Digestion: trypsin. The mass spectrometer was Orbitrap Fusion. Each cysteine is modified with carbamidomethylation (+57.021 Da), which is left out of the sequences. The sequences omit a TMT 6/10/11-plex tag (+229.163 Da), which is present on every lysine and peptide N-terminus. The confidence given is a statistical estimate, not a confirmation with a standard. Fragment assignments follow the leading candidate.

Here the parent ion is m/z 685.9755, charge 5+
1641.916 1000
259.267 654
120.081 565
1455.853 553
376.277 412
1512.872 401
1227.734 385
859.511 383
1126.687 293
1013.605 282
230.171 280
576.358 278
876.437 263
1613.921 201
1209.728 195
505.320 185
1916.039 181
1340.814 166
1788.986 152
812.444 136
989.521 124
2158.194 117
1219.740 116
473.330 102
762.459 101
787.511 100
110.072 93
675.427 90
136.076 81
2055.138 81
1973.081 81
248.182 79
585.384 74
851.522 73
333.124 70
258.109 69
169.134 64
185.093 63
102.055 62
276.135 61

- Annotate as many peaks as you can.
  376.277 -> y1 | 505.320 -> y2 | 576.358 -> y3 | 675.427 -> y4 | 762.459 -> y5 | 859.511 -> y6 | 787.511 -> b3 | 1013.605 -> b5 | 1126.687 -> b6 | 1227.734 -> b7 | 1340.814 -> b8 | 1455.853 -> b9 | 1512.872 -> b10 | 1641.916 -> b11 | 1788.986 -> b12 | 1209.728 -> b7-H2O | 1613.921 -> a11 | 185.093 -> int(PS) | 258.109 -> int(DAA) | 276.135 -> int(FQ) | 102.055 -> imm. E | 120.081 -> imm. F | 230.171 -> intact tag

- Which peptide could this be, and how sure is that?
    EKAPELTLDGEFQFDAAFVPSVAEK - 99%

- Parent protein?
  Phosphate acetyltransferase (pta, P39646), residues 226 to 250.

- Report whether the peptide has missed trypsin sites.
  It contains 1, located after K2.

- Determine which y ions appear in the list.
  y1, y2, y3, y4, y5 and y6.